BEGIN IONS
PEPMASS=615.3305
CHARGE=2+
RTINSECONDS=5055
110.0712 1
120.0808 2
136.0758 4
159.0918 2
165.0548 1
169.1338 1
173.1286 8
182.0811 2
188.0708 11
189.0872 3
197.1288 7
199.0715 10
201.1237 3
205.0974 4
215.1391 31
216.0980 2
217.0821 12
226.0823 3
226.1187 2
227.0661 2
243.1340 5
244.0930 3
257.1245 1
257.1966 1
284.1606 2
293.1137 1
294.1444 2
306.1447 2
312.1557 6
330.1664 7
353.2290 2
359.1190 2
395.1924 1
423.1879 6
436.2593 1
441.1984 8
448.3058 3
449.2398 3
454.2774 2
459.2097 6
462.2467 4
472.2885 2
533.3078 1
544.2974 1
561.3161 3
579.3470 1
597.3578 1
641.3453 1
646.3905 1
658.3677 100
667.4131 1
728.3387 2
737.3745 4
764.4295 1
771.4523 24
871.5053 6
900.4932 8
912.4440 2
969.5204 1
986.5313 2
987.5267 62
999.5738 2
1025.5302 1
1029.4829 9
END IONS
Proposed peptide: EISELPVRTW
Probability correct: 0.99
Competing matches: nothing close
Mods: none
Chemical formula: C56H88N14O17
Calculated monoisotopic mass: 1228.6452 Da
Mass error: +1.0 ppm
Share of listed intensity explained: 76%
Cleavages seen: 8 of 9
From protein: DNA topoisomerase 2-alpha (TOP2A, P11388)
Residues: 922-931
Fragment annotation:
159.0918: imm(W)
169.1338: int(PV-CO)
173.1286: int(IS-CO)
189.0872: int(SE-CO)
197.1288: int(PV)
199.0715: int(SE-H2O)
201.1237: int(IS)
205.0974: y1
215.1391: a2
217.0821: int(SE)
243.1340: b2
306.1447: y2
312.1557: b3-H2O
330.1664: b3
353.2290: int(PVR)
441.1984: b4-H2O
454.2774: int(PVRT)
459.2097: b4
462.2467: y3
561.3161: y4
641.3453: y5-NH3
658.3677: y5
771.4523: y6
900.4932: y7
969.5204: y8-H2O
987.5267: y8

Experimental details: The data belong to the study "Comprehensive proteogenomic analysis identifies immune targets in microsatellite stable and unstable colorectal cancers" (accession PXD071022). Organism of origin: Homo sapiens. The sample: material: primary tumor tissue (large intestine); clinical group: colorectal adenocarcinoma; extract: HLA class I peptides (W6/32 immunoprecipitation). Measurement was carried out with no protease digestion. These spectra were measured on Orbitrap Ascend.